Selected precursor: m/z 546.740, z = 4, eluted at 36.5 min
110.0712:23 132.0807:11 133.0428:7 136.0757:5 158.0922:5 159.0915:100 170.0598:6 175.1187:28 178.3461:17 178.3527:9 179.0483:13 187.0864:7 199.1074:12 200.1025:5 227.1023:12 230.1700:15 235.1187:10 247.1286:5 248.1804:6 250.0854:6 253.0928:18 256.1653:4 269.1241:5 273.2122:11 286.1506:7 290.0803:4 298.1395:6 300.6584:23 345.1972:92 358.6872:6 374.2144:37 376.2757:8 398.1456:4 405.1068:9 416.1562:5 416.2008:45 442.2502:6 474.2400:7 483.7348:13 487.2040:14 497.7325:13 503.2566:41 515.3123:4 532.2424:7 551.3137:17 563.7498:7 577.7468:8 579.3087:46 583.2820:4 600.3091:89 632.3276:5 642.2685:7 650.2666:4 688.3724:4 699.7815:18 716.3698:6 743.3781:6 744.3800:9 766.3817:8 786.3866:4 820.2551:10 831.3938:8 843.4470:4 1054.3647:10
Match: [TMT6plex]-DPHHDYC[Carbamidomethyl]EDWPEAQR [near certain, 99%]
Molecular formula: C91[13C]4H131N26[15N]O31S; Matched intensity: 79%; Bonds covered: 13 of 14; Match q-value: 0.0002; Precursor neutral mass: 2182.931 Da
Identified fragments: 159.0915 imm. W; 345.1972 b1; 600.3091 y5; 579.3087 b3; 416.2008 b5^2; 503.2566 y4; 374.2144 y3; 175.1187 y1; 300.6584 y5^2; 110.0712 imm. H; 699.7815 b9^2; 253.0928 internal-HD; 551.3137 a3; 230.1700 tag ion; 487.2040 internal-PHHD; 497.7325 b6^2; 227.1023 internal-PE; 199.1074 internal-PE-28; 235.1187 internal-PH; 405.1068 internal-C[Carbamidomethyl]ED; 577.7468 b7^2; 831.3938 b5; 286.1506 y2-17; 642.2685 b8^2; 133.0428 imm. C(cam); 298.1395 internal-PEA; 358.6872 b4^2; 716.3698 b4; 442.2502 b2; 200.1025 internal-AQ; 158.0922 y1-17; 136.0757 imm. Y; 416.1562 internal-HDY; 583.2820 y5-17; 688.3724 a4; 786.3866 y6; 650.2666 internal-PHHDY; 290.0803 internal-C[Carbamidomethyl]E

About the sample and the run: Species in the dataset: Homo sapiens and Mus musculus. Sample conditions: material: patient-derived xenograft tumor; clinical group: ER-positive breast cancer; fraction: 04. The digest was prepared with trypsin. The spectra come from LTQ Orbitrap, and fragmentation was by HCD.